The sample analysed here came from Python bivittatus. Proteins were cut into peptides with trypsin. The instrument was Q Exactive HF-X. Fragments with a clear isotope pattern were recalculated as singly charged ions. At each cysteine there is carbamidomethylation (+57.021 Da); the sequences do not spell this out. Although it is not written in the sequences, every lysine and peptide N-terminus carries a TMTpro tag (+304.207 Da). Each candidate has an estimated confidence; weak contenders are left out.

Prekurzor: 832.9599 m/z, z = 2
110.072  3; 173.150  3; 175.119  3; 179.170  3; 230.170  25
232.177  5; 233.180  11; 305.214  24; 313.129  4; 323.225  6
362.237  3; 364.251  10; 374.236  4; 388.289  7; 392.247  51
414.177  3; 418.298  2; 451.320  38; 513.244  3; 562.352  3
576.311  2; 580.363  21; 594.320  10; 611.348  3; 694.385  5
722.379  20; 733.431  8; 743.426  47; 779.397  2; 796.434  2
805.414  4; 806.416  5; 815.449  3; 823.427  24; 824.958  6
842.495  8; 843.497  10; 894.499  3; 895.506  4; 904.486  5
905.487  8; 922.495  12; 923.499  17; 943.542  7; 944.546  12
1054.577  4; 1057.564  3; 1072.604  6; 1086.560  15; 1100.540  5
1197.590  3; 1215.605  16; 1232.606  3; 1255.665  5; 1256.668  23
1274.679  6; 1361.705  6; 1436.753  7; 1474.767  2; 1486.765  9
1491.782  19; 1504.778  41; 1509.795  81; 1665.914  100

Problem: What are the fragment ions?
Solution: 451.320 [y1], 580.363 [y2], 743.426 [y3], 842.495 [y4], 943.542 [y5], 392.247 [b1], 594.320 [b2], 722.379 [b3], 823.427 [b4], 922.495 [b5], 562.352 [y2-H2O], 1054.577 [y6-NH3], 1255.665 [y7-H2O], 576.311 [b2-H2O], 805.414 [b4-H2O], 904.486 [b5-H2O], 364.251 [a1], 694.385 [a3], 894.499 [a5], 305.214 [tag ion]

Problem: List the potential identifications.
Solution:
1) SW[Oxidation]QTVYEK	0.90